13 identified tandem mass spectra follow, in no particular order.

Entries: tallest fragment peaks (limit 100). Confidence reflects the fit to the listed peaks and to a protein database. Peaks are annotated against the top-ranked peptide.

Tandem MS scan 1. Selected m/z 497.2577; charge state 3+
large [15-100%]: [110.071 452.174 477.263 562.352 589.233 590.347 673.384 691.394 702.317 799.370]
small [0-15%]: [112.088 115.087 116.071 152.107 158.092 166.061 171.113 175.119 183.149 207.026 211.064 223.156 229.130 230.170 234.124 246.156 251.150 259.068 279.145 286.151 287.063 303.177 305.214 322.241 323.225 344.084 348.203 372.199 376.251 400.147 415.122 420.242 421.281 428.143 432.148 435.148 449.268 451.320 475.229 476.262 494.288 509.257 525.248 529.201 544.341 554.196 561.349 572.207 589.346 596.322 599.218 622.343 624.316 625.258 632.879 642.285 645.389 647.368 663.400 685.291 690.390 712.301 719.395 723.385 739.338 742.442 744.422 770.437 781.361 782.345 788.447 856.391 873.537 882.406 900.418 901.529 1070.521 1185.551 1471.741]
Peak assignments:
110.07,imm(H)
112.09,imm(R-NH3)
158.09,y1-NH3
171.11,internal GL
175.12,y1
207.03,internal C[+45.9877]G
223.16,internal LH-CO
229.13,y2-NH3
246.16,y2
251.15,internal LH
259.07,internal HC[+45.9877]-CO
286.15,y3-NH3
287.06,internal HC[+45.9877]
303.18,y3
305.21,whole tag
344.08,internal HC[+45.9877]G
348.20,internal PLH
400.15,internal LHC[+45.9877]
415.12,internal HC[+45.9877]GA
420.24,b1
435.15,y4-NH3
449.27,a2
452.17,y4
477.26,b2
562.35,a3
572.21,y5-NH3
589.23,y5
590.35,b3
625.26,internal PLHC[+45.9877]GA
663.40,a4
673.38,b4-H2O
685.29,y6-NH3
691.39,b4
702.32,y6
770.44,b5-H2O
782.35,y7-NH3
788.45,b5
799.37,y7
873.54,a6
882.41,y8-H2O
900.42,y8
901.53,b6
1070.52,y10
Top candidate: [+304.2071]-DGLTPLHC[+45.9877]GAR (high, 90%)
Observed mass: 1488.751 Da

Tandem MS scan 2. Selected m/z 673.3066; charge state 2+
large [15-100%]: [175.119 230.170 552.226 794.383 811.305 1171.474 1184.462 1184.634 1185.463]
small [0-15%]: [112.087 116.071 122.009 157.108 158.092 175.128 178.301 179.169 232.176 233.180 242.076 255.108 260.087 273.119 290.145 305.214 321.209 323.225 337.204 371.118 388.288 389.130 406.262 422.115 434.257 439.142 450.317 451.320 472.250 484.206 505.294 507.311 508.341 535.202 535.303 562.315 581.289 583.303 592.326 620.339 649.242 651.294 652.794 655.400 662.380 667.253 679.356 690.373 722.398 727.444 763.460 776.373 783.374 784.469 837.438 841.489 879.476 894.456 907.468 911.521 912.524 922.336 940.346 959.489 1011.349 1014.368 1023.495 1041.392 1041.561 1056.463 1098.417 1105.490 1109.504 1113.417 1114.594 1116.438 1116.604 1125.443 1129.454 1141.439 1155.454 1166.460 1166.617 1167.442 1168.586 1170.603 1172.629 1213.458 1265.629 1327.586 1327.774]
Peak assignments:
112.09,imm(R-NH3)
157.11,y1-H2O
158.09,y1-NH3
175.12,y1
242.08,internal GSD-H2O
260.09,internal GSD
273.12,y2-NH3
290.15,y2
305.21,whole tag
389.13,internal EGSD
406.26,b1
422.12,y3-NH3
439.14,y3
507.31,a2
535.20,y4-NH3
535.30,b2
552.23,y4
592.33,b3
649.24,y5-H2O
667.25,y5
679.36,b4
776.37,b5-H2O
794.38,b5
811.31,y7
879.48,a6
907.47,b6
922.34,y8-H2O
940.35,y8
1056.46,b7
Top candidate: [+304.2071]-TEGSDLC[+45.9877]DR (high, 90%)
Observed mass: 1344.599 Da

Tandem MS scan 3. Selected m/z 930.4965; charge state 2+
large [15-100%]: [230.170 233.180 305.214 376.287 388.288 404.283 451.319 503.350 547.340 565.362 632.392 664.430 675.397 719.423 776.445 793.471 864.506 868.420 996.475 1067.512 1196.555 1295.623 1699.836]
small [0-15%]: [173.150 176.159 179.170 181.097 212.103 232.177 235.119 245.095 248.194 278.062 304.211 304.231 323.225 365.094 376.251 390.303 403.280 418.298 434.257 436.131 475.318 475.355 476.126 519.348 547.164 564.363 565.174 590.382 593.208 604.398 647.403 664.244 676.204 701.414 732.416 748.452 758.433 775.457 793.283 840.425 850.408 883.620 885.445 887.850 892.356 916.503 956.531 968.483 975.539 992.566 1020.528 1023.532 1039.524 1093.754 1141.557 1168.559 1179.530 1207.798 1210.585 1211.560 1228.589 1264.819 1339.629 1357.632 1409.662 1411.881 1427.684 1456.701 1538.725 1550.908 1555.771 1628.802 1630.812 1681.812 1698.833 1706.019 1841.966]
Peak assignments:
278.06,internal C[+45.9877]Q
305.21,whole tag
365.09,internal SC[+45.9877]Q
376.29,a1
404.28,b1
436.13,internal SC[+45.9877]QA
451.32,y1
475.36,a2
503.35,b2
565.36,y2
604.40,a3
632.39,b3
647.40,y3-NH3
664.43,y3
701.41,b4-H2O
719.42,b4
775.46,y4-H2O
776.45,y4-NH3
793.47,y4
840.43,a5
850.41,b5-H2O
864.51,y5
868.42,b5
968.48,a6
975.54,y6-NH3
992.57,y6
996.48,b6
1039.52,a7
1067.51,b7
1141.56,y7
1168.56,a8
1179.53,b8-NH3
1196.56,b8
1210.59,y8-H2O
1211.56,y8-NH3
1228.59,y8
1295.62,b9
1339.63,y9-H2O
1357.63,y9
1409.66,b10
1456.70,y10
Top candidate: [+304.2071]-VVESC[+45.9877]QAEVNK[+304.2071] (high, 90%)
Observed mass: 1858.978 Da

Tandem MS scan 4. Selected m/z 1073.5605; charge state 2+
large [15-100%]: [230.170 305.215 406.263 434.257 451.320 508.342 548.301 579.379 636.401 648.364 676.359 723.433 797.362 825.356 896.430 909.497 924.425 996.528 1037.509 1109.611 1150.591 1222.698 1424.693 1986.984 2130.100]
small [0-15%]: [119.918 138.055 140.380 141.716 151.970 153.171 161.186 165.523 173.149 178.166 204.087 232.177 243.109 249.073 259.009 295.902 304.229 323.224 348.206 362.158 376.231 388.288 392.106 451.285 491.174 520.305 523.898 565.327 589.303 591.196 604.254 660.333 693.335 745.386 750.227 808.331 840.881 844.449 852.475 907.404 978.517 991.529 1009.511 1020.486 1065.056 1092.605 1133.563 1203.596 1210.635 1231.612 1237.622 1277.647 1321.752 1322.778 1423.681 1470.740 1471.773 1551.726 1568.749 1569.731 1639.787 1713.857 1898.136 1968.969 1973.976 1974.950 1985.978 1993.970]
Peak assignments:
243.11,internal NQ
249.07,internal C[+45.9877]V
305.22,whole tag
362.16,internal C[+45.9877]VI
392.11,internal NQC[+45.9877]
406.26,a1
434.26,b1
451.32,y1
491.17,internal NQC[+45.9877]V
508.34,y2
520.31,a2
548.30,b2
579.38,y3
636.40,y4
648.36,a3
676.36,b3
723.43,y5
797.36,a4
808.33,b4-NH3
825.36,b4
852.48,y6
896.43,a5
907.40,b5-NH3
909.50,y7
924.43,b5
978.52,y8-H2O
996.53,y8
1009.51,a6
1020.49,b6-NH3
1037.51,b6
1065.06,parent-NH3++
1109.61,y9
1133.56,b7-NH3
1150.59,b7
1222.70,y10
1237.62,b8
1423.68,b10
Top candidate: [+304.2071]-ENQC[+45.9877]VIISGESGAGK[+304.2071] (high, 90%)
Observed mass: 2145.106 Da

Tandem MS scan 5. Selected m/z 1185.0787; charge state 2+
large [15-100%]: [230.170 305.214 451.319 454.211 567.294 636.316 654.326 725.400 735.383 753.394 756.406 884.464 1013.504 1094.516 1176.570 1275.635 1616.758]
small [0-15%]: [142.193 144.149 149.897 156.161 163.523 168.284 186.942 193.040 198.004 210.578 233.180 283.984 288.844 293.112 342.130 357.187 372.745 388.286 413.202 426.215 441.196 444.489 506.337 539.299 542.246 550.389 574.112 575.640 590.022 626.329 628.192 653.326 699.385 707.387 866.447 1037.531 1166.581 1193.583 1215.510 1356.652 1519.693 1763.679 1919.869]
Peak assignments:
293.11,internal YE
305.21,whole tag
342.13,internal PED
413.20,internal SVPE
426.22,a1
441.20,internal VPED
451.32,y1
454.21,b1
539.30,a2
550.39,y2
567.29,b2
626.33,a3
636.32,b3-H2O
654.33,b3
699.39,y3
725.40,a4
735.38,b4-H2O
753.39,b4
756.41,y4
884.46,y5
1013.50,y6
1094.52,b7
1176.57,y7
1193.58,b8
1275.64,y8
1356.65,b9
1519.69,y10
1616.76,y11
Top candidate: [+304.2071]-C[+45.9877]ISVPEDVYEQGC[+45.9877]VK[+304.2071] (high, 90%)
Observed mass: 2368.143 Da

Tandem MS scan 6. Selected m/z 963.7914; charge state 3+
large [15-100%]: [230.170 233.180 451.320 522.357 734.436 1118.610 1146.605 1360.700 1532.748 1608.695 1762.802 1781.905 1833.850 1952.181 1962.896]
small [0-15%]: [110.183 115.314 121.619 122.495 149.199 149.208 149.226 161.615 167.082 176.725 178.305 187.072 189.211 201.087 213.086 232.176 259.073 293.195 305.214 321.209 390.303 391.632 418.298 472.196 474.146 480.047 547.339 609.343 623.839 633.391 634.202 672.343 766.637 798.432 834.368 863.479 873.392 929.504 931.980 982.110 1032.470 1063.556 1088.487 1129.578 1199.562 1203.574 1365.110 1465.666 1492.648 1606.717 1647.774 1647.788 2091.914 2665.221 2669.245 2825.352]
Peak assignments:
187.07,internal DA
201.09,internal AE
305.21,whole tag
390.30,a1
418.30,b1
451.32,y1
522.36,y2
547.34,b2
633.39,y3-H2O
672.34,b9-NH3++
734.44,y4-CH4SO
798.43,y4
863.48,y5-CH4SO
873.39,b13-NH3++
929.50,b5-NH3
1063.56,y7-CH4SO
1118.61,a7
1129.58,b7-NH3
1146.61,b7
1360.70,b9
1465.67,y11-CH4SO
1532.75,b11
1647.77,b12
1762.80,b13
1833.85,b14
1962.90,b15
2091.91,b16
Top candidate: [+304.2071]-LERENAEVDGDDDAEEM[+15.9949]EAK[+304.2071] (very high, 99%)
Modified residues: a TMTpro tag on the N-terminus, oxidation on M17 and a TMTpro tag on K20 | Precursor mass error: +1.6 ppm | Observed mass: 2888.352 Da | Stretches of unproven order: R3-E7, V8-D9, G10-D11, M17-E18

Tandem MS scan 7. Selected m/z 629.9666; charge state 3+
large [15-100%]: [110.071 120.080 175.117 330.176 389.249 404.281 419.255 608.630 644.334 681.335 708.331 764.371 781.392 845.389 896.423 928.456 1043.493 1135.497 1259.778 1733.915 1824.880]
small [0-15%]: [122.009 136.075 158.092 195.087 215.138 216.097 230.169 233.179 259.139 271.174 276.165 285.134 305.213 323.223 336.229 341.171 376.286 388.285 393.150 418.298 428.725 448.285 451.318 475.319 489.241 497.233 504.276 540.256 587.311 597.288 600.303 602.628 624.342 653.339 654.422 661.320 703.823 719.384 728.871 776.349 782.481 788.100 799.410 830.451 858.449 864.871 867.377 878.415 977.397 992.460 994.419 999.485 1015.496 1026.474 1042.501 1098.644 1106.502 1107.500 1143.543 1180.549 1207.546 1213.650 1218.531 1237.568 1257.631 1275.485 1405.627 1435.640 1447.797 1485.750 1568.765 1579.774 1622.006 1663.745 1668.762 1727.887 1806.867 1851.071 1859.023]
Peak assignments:
110.07,imm(H)
120.08,imm(F)
158.09,y1-NH3
175.12,y1
259.14,y2-NH3
276.17,y2
305.21,whole tag
389.25,y3
419.26,b1
504.28,y4
540.26,a2
587.31,y5-CH4SO
608.63,parent-CH4SO+++
644.33,y6-CH4SO
653.34,a3
681.34,b3
708.33,y6
764.37,b4-H2O
781.39,y7-CH4SO
845.39,y7
878.42,b5-H2O
896.42,b5
928.46,y8-CH4SO
992.46,y8
1015.50,a6
1026.47,b6-NH3
1042.50,y9-CH4SO
1043.49,b6
1106.50,y9
1143.54,y10-CH4SO
1180.55,b7
1207.55,y10
1237.57,b8
1405.63,y12-CH4SO
1435.64,b10-CH4SO
Top candidate: [+304.2071]-NC[+45.9877]LTNFHGM[+15.9949]DLTR (high, 90%)
Observed mass: 1886.878 Da

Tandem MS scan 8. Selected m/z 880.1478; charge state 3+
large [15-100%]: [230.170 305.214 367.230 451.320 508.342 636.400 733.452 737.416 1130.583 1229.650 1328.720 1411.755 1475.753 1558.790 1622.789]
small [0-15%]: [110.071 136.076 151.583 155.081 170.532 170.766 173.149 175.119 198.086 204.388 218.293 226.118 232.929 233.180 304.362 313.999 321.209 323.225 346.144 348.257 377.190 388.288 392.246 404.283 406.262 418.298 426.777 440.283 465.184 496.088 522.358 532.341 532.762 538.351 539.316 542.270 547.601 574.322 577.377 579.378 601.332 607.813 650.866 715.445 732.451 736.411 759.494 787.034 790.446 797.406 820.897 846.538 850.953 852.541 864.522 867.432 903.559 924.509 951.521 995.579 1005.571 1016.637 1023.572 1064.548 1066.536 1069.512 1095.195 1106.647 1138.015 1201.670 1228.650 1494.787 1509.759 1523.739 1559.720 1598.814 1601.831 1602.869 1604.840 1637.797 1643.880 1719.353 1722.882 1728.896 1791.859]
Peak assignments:
155.08,internal PG
226.12,internal PGA
305.21,whole tag
367.23,y5++
426.78,b2++
451.32,y1
465.18,internal M[+15.9949]M[+15.9949]IG
508.34,y2
579.38,y3
636.40,y4
733.45,y5
846.54,y6
852.54,b2
903.56,y7
1016.64,y8
1130.58,b4
1229.65,b5
1328.72,b6
1411.76,b7-CH4SO
1475.75,b7
1558.79,b8-CH4SO
1622.79,b8
1722.88,y14-CH4SO
1728.90,b10-CH4SO
Top candidate: [+304.2071]-K[+304.2071]DC[+45.9877]EVVM[+15.9949]M[+15.9949]IGLPGAGK[+304.2071] (high, 90%)
Observed mass: 2637.422 Da

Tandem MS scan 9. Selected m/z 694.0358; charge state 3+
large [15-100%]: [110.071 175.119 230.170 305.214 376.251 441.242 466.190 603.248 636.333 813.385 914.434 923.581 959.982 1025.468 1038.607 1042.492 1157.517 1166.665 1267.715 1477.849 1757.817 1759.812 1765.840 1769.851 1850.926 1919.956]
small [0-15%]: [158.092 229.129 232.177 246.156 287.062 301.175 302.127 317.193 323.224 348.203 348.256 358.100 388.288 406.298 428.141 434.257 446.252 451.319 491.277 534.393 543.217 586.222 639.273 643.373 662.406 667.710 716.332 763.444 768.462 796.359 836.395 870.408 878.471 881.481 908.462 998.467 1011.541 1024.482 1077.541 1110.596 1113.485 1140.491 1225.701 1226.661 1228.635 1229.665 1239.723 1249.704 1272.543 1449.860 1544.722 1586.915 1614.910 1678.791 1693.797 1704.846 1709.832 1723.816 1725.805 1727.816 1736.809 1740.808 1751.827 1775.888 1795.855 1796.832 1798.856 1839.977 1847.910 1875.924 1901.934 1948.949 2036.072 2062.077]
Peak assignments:
110.07,imm(H)
158.09,y1-NH3
175.12,y1
229.13,y2-NH3
246.16,y2
287.06,internal HC[+45.9877]
302.13,y5++
305.21,whole tag
317.19,y3
348.20,internal PLH
348.26,a1
358.10,internal HC[+45.9877]A
376.25,b1
466.19,y4
586.22,y5-NH3
603.25,y5
639.27,internal PLHC[+45.9877]AA
716.33,y6
796.36,y7-NH3
813.39,y7
914.43,y8
923.58,b3
1024.48,y9-H2O
1025.47,y9-NH3
1038.61,b4
1042.49,y9
1140.49,y10-NH3
1157.52,y10
1166.67,b5
1239.72,a6
1249.70,b6-H2O
1267.72,b6
1272.54,y11
1449.86,a8
1477.85,b8
1586.92,a9
1614.91,b9
1704.85,y12
Top candidate: [+304.2071]-AK[+304.2071]DDQTPLHC[+45.9877]AAR (high, 90%)
Observed mass: 2079.086 Da

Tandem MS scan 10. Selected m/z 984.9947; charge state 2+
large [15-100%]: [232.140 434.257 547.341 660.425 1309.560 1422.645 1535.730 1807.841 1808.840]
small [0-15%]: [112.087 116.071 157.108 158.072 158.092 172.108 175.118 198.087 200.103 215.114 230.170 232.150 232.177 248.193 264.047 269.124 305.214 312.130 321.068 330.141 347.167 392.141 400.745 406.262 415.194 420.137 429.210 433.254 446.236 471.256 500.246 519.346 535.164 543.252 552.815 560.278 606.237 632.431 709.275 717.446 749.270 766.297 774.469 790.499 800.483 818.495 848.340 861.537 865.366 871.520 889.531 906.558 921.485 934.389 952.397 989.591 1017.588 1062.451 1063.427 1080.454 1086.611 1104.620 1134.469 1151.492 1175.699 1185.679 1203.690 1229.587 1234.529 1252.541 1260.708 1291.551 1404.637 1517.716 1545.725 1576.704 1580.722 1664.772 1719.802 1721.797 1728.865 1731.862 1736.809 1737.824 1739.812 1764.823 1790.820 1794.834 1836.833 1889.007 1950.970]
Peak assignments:
112.09,imm(R-NH3)
157.11,y1-H2O
158.09,y1-NH3
172.11,internal AQ-CO
175.12,y1
200.10,internal AQ
215.11,y2-NH3
232.14,y2
264.05,internal C[+45.9877]N
305.21,whole tag
321.07,internal GC[+45.9877]N
330.14,y3-NH3
347.17,y3
406.26,a1
420.14,internal VGC[+45.9877]N
429.21,y4-NH3
434.26,b1
446.24,y4
519.35,a2
543.25,y5-NH3
547.34,b2
560.28,y5
632.43,a3
660.43,b3
709.28,y6
717.45,b4
749.27,y7-NH3
766.30,y7
790.50,a5
800.48,b5-H2O
818.50,b5
848.34,y8-NH3
861.54,a6
865.37,y8
871.52,b6-H2O
889.53,b6
934.39,y9-H2O
952.40,y9
989.59,a7
1017.59,b7
1062.45,y10-H2O
1063.43,y10-NH3
1080.45,y10
1086.61,b8-H2O
1104.62,b8
1134.47,y11-NH3
1151.49,y11
1175.70,a9
1185.68,b9-H2O
1203.69,b9
1234.53,y12-H2O
1252.54,y12
1260.71,b10
1291.55,y13-H2O
1309.56,y13
1404.64,y14-H2O
1422.65,y14
1517.72,y15-H2O
1535.73,y15
Top candidate: [+304.2071]-EILGTAQSVGC[+45.9877]NVDGR (high, 90%)
Observed mass: 1967.975 Da

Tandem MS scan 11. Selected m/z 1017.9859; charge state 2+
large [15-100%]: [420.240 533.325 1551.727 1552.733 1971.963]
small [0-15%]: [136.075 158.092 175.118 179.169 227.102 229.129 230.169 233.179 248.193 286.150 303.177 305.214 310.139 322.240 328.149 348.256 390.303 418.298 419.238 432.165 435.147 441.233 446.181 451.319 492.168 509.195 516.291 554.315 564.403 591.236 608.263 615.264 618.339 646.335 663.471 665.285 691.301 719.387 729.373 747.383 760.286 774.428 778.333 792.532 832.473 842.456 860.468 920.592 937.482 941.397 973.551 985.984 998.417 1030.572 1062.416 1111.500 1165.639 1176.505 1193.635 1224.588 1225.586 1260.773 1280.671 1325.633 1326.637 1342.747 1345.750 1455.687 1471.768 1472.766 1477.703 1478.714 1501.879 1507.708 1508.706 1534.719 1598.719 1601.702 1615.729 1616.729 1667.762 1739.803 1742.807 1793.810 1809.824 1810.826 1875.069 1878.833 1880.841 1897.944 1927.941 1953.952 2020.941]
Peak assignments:
136.08,imm(Y)
158.09,y1-NH3
175.12,y1
286.15,y2-NH3
303.18,y2
305.21,whole tag
310.14,internal PET-H2O
328.15,internal PET
420.24,b1
435.15,y3-NH3
441.23,internal PETL
492.17,y4-NH3
509.20,y4
554.32,internal PETLL
591.24,y5-NH3
608.26,y5
618.34,a3
646.34,b3
691.30,y6-CH4SO
719.39,a4
729.37,b4-H2O
747.38,b4
778.33,y7-CH4SO
832.47,a5
842.46,b5-H2O
860.47,b5
941.40,y8-CH4SO
973.55,b6
985.98,parent-CH4SO++
998.42,y9-CH4SO
1030.57,b7
1062.42,y9
1111.50,y10-CH4SO
1165.64,a8
1193.64,b8
1224.59,y11-CH4SO
1280.67,b9
1325.63,y12-CH4SO
1551.73,y14-CH4SO
1615.73,y14
Top candidate: [+304.2071]-DPETLLGYSM[+15.9949]VGC[+45.9877]QR (high, 90%)
Observed mass: 2033.957 Da

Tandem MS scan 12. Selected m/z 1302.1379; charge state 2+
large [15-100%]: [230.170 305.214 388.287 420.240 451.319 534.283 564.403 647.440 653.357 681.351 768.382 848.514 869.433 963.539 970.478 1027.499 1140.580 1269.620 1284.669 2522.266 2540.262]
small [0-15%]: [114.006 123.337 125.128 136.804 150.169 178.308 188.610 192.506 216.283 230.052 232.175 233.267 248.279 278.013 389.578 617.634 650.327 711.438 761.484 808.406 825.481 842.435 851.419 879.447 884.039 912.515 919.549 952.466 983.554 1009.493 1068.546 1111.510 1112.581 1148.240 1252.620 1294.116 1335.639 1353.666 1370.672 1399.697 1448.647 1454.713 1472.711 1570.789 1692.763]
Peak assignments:
305.21,whole tag
420.24,b1
451.32,y1
534.28,b2
564.40,y2
647.44,y3-CH4SO
653.36,a3
681.35,b3
711.44,y3
761.48,y4-CH4SO
768.38,b4
825.48,y4
848.51,y5-CH4SO
851.42,b5-H2O
869.43,b5
912.52,y5
919.55,y6-CH4SO
952.47,b6-H2O
970.48,b6
983.55,y6
1009.49,b7-H2O
1027.50,b7
1068.55,y7-CH4SO
1112.58,a8
1140.58,b8
1269.62,b9
1370.67,b10
Top candidate: [+304.2071]-DNFSTTGIETTC[+45.9877]ASNM[+15.9949]LK[+304.2071] (high, 90%)
Observed mass: 2602.261 Da

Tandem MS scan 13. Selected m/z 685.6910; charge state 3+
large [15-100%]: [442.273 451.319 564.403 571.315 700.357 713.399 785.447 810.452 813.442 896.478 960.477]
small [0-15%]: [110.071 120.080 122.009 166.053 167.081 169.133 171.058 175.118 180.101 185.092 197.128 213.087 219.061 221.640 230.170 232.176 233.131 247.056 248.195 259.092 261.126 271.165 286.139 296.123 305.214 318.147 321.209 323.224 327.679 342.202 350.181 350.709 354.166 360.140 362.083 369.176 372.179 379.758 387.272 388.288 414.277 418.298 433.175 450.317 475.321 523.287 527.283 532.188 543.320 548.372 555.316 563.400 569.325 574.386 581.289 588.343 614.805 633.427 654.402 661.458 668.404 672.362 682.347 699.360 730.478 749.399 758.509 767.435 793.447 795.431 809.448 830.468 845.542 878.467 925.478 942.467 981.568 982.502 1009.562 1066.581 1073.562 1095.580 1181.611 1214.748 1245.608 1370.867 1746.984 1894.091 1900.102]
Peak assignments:
110.07,imm(H)
185.09,internal DP-CO
213.09,internal DP
219.06,internal PC[+45.9877]-CO
221.64,b1++
233.13,internal LM[+15.9949]-CO
247.06,internal PC[+45.9877]
259.09,internal EE
261.13,internal LM[+15.9949]
286.14,internal LGD
305.21,whole tag
318.15,internal M[+15.9949]LG
354.17,internal EEL-H2O
360.14,internal PC[+45.9877]L
362.08,internal DPC[+45.9877]
372.18,internal EEL
414.28,a1
433.18,internal M[+15.9949]LGD
442.27,b1
451.32,y1
543.32,a2
564.40,y2
571.32,b2
672.36,a3
682.35,b3-H2O
700.36,b3
713.40,y3
785.45,a4
795.43,b4-H2O
810.45,y4
813.44,b4
896.48,b5-CH4SO
925.48,y5
942.47,b5-H2O
960.48,b5
982.50,y6
1009.56,b6-CH4SO
1066.58,b7-CH4SO
1073.56,b6
1095.58,y7
1181.61,b8-CH4SO
1245.61,b8
Top candidate: [+304.2071]-HEELM[+15.9949]LGDPC[+45.9877]LK[+304.2071] (high, 90%)
Observed mass: 2054.051 Da

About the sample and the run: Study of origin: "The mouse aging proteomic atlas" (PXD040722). The specimen is from Mus musculus. The peptides result from digestion with trypsin. Data were collected on Orbitrap Fusion Lumos.